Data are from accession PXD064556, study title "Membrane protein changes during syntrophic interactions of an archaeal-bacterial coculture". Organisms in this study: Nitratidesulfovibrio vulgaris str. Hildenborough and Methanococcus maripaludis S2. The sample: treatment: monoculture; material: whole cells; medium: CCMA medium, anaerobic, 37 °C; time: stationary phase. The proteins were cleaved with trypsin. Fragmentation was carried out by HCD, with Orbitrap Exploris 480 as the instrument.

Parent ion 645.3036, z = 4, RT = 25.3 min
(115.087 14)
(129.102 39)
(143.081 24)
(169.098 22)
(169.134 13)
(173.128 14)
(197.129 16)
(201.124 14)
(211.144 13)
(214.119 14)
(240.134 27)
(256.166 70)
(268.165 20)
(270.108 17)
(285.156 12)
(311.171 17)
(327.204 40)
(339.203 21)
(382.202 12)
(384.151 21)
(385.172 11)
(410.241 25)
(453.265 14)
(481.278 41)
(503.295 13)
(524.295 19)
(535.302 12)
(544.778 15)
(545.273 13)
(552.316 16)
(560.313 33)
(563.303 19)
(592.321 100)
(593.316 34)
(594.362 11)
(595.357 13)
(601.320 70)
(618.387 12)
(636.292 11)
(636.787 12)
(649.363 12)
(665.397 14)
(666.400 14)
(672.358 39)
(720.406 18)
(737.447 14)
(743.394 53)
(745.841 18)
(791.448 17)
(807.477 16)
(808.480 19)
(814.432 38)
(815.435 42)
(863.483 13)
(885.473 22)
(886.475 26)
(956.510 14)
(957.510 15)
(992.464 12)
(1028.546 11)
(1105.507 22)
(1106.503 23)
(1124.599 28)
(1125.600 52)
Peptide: TVEMHHEQ(deam)LPSAEPGDNIGFNVR 35%; else TVEMHHEQLPSAEPGDN(deam)IGFNVR 5%
Precursor neutral mass: 2577.185 Da
Ion assignments (top candidate):
(115.087 14) ?
(129.102 39) ?
(143.081 24) ?
(169.098 22) ?
(169.134 13) ?
(173.128 14) a2
(197.129 16) ?
(201.124 14) b2
(211.144 13) ?
(214.119 14) ?
(240.134 27) ?
(256.166 70) ?
(268.165 20) ?
(270.108 17) ?
(285.156 12) ?
(311.171 17) ?
(327.204 40) ?
(339.203 21) ?
(382.202 12) ?
(384.151 21) ?
(385.172 11) ?
(410.241 25) ?
(453.265 14) ?
(481.278 41) ?
(503.295 13) ?
(524.295 19) ?
(535.302 12) y4
(544.778 15) y10^2
(545.273 13) ?
(552.316 16) ?
(560.313 33) ?
(563.303 19) ?
(592.321 100) y5
(593.316 34) ?
(594.362 11) ?
(595.357 13) ?
(601.320 70) ?
(618.387 12) ?
(636.292 11) ?
(636.787 12) b11-H2O^2
(649.363 12) ?
(665.397 14) ?
(666.400 14) ?
(672.358 39) ?
(720.406 18) ?
(737.447 14) ?
(743.394 53) ?
(745.841 18) b13^2
(791.448 17) ?
(807.477 16) ?
(808.480 19) ?
(814.432 38) ?
(815.435 42) ?
(863.483 13) ?
(885.473 22) ?
(886.475 26) ?
(956.510 14) ?
(957.510 15) ?
(992.464 12) ?
(1028.546 11) ?
(1105.507 22) ?
(1106.503 23) b9
(1124.599 28) ?
(1125.600 52) ?